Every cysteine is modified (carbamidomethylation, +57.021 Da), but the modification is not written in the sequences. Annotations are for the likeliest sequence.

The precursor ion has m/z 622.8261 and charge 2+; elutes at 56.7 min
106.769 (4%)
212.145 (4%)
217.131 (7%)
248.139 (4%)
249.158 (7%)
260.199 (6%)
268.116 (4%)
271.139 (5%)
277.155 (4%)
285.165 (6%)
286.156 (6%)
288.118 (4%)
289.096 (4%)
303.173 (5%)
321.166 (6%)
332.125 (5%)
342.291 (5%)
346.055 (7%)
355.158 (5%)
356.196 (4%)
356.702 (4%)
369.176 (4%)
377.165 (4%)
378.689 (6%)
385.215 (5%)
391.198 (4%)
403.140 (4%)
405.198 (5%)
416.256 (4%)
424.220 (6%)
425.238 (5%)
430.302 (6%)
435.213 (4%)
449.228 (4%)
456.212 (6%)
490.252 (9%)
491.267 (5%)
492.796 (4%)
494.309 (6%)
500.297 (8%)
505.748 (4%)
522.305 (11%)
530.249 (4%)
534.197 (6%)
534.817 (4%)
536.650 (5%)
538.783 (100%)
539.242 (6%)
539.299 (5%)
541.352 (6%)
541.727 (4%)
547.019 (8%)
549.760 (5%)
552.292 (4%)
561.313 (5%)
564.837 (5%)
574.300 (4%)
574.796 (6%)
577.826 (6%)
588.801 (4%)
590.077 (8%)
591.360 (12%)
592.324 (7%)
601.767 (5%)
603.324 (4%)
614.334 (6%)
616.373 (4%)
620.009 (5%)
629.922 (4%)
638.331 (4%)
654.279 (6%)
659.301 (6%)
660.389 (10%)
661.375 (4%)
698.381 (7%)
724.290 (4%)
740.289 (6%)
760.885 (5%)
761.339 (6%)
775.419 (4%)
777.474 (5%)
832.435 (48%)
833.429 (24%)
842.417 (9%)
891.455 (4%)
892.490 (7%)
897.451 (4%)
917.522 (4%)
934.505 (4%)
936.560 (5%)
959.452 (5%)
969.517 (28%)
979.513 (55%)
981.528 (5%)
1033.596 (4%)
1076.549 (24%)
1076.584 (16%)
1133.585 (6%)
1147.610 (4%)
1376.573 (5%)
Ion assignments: y4 561.313 | y5 660.389 | y6 775.419 | y7 832.435 | y8 979.513 | y8^2+ 490.252 | y9 1076.549 | y9^2+ 538.783 | y10 1147.610 | y10^2+ 574.300 | b3-H2O 248.139 | y10^2+ 13C 574.796
Suggested sequence: PAPFGDVCLLR (prob. 0.99)
Elemental formula: C56H89N15O15S | Theoretical neutral mass: 1243.6383 Da | Mass error: -0.5 ppm | Explained intensity: 34% | Bonds covered: 7 of 10 | Source protein: Centrosomal protein of 85 kDa (CEP85, Q6P2H3) | Position in protein: 373-383 | Order taken from the database: C8-R11

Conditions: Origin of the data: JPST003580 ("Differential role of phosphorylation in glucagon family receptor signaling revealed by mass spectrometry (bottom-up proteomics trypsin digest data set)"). This one is from Homo sapiens. Cleaved with trypsin.